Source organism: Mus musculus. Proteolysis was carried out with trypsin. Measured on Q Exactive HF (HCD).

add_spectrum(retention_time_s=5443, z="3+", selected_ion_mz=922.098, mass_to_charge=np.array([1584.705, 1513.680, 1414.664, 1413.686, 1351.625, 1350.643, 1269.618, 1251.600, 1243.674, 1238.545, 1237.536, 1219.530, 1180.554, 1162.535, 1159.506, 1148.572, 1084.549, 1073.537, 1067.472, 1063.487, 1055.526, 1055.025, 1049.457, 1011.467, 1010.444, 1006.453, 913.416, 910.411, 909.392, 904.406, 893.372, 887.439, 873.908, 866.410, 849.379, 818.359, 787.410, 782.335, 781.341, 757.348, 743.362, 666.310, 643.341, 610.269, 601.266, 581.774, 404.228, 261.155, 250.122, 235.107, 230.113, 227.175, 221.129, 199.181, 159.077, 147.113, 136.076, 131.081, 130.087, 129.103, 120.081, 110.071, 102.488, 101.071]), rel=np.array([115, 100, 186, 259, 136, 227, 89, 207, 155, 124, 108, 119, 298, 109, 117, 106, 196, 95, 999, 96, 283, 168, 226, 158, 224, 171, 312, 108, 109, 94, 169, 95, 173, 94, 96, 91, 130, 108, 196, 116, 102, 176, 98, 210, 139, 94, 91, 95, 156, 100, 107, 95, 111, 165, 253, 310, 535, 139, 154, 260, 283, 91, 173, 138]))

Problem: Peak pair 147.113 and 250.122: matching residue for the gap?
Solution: For a gap of 103.009, the match is cysteine (C), with residue mass 103.009.

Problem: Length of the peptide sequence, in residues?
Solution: The peptide has 26 residues.

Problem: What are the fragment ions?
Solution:
y1 +K	147.113
y2 +C	250.122
y6	666.310
y7 +D	781.341
y8 +Q	909.392
y9 +T	1010.444
y10 +G	1067.472
y11 +L	1180.554
y12 +A	1251.600
y13 +Y	1414.664
b2 +SA	159.077
b3 +A	230.113
b8	893.372
b9 +I	1006.453
b10 +G	1063.487
b12 +SS	1237.536
b13 +L	1350.643
b14 +Y	1513.680
b14^2	757.348
b15 +A	1584.705
y1-H2O	129.103
y1-NH3	130.087
y10-H2O	1049.457
y11-H2O	1162.535
y11-H2O^2	581.774
b12-H2O	1219.530
b12-H2O^2	610.269
a2	131.081
YA internal	235.107
Q immonium	101.071
Y immonium	136.076
b12 iso1	1238.545

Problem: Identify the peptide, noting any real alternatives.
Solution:
1. SAADDYNRIGSSLYALGTQDSTDICK (0.99)

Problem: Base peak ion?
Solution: The signal at m/z 1067.472 is annotated y10: the last 10 residues (GTQDSTDICK), charge 1+.